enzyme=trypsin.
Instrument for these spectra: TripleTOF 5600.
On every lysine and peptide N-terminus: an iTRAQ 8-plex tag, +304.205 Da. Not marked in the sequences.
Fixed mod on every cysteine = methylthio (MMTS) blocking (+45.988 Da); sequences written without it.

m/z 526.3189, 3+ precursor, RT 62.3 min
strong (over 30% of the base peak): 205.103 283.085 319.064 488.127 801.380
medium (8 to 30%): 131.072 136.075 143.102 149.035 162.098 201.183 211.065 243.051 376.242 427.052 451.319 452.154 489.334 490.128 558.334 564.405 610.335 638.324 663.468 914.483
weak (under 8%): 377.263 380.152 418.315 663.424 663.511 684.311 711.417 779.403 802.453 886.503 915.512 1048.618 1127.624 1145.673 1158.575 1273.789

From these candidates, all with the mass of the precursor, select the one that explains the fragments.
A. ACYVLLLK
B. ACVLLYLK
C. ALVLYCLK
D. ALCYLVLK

D fits best.

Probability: 0.99
Interpreted peaks: 136.075: imm(Y); 376.242: b1; 451.319: y1; 489.334: b2; 564.405: y2; 610.335: a3; 638.324: b3; 663.468: y3; 801.380: b4; 914.483: b5